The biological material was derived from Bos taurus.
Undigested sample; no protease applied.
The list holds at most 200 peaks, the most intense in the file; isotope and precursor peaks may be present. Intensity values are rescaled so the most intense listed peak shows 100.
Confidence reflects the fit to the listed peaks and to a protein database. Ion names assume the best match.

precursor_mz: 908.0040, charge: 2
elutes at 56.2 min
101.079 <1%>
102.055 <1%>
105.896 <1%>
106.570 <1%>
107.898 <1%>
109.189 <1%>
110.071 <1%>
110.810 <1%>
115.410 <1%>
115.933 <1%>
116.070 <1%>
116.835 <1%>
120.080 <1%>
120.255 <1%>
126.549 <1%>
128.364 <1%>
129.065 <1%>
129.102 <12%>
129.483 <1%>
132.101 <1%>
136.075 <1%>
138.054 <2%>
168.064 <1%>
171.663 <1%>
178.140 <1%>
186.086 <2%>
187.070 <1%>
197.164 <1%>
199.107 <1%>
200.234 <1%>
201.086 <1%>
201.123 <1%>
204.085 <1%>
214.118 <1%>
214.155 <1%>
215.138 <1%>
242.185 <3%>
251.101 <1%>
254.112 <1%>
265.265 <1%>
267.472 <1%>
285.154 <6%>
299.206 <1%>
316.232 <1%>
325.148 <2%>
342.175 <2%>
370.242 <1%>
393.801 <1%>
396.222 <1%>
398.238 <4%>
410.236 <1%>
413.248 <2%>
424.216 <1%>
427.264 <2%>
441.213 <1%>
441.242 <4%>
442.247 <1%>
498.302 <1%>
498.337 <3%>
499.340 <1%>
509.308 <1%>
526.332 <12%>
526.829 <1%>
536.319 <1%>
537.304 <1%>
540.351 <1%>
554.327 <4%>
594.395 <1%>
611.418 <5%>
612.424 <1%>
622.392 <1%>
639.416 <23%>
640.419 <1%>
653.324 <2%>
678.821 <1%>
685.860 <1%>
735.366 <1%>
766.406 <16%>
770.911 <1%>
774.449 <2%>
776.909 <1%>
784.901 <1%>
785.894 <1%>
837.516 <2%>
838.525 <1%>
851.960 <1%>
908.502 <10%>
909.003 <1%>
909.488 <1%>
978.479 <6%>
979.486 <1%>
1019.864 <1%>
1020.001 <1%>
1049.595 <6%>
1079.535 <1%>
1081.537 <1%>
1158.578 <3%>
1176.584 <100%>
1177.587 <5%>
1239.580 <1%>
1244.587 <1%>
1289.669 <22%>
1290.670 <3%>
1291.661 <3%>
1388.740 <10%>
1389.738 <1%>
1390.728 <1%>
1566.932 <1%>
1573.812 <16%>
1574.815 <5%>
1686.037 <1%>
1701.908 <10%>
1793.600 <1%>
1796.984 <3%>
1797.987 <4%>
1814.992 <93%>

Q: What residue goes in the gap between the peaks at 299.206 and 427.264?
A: The residue matching the gap of 128.058 is glutamine (Q), residue mass 128.059.

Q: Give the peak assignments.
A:
ion	m/z
y(5)+	653.324
y(6)+	766.406
y(8)+	978.479
y(9)+	1079.535
y(10)+	1176.584
y(11)+	1289.669
y(12)+	1388.740
y(14)+	1573.812
y(15)+	1701.908
b(2)+	242.185
b(3)+	299.206
b(4)+	427.264
b(5)+	526.332
b(6)+	639.416
b(8)+	837.516
b(10)+	1049.595
y(2)-H2O+	251.101
y(10)-H2O+	1158.578
y(12)-H2O++	685.860
b(4)-NH3+	410.236
b(5)-NH3+	509.308
b(6)-NH3+	622.392
a(5)+	498.337
a(6)+	611.418
precursor+	1814.992
int. GQ	186.086
int. PT	199.107
int. GQV	285.154
int. GQVI	398.238
int. KGQV	413.248
int. DIRI	498.302
Y immonium	136.075
a(5)+ isotope	499.340
a(6)+ isotope	612.424
b(6)+ isotope	640.419
b(8)+ isotope	838.525
y(8)+ isotope	979.486
y(10)+ isotope	1177.587
y(11)+ isotope	1290.670
y(12)+ isotope	1389.738
y(14)+ isotope	1574.815

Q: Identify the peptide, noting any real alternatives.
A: IKGQVIPTPDIRIDSY, very high, 99%

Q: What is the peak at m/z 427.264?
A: m/z 427.264 is due to b(4)+, that is, the first 4 residues (IKGQ), charge 1+.